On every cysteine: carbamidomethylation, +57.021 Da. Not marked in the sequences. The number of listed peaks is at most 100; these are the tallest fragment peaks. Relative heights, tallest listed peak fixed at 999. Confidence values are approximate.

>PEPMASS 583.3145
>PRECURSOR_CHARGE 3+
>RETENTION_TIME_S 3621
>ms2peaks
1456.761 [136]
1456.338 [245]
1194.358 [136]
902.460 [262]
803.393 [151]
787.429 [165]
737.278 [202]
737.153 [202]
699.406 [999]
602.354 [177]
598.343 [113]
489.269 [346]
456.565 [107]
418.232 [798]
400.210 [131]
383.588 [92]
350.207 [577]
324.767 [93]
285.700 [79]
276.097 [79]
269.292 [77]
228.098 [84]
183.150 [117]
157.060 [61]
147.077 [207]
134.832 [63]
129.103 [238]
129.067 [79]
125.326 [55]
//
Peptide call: SSASTKGPSVFPLAPSSK (0.90)
Mods: none
Chemical formula: C77H126N20O26
Theoretical neutral mass: 1746.9152 Da
Mass error: +3.7 ppm
Bond coverage: 7 of 17
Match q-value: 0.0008
Peak assignments:
mz,ion
418.232,y4
489.269,y5 +A
602.354,y6 +L
699.406,y7 +P
350.207,y7 2+
787.429,y16 2+
803.393,b9
902.460,b10 +V
129.103,y1-H2O
157.060,b2-H2O
228.098,b3-H2O
147.077,a2

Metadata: Sample conditions: organism: Schmidingerella; strain: SPMC 176; material: shells; medium: artificial seawater with f/2 medium, fed Heterocapsa triquetra and Isochrysis galbana; extract: proteinase K digest. Peptides were generated by digestion with trypsin. Spectra were acquired by HCD fragmentation; the instrument was Q Exactive.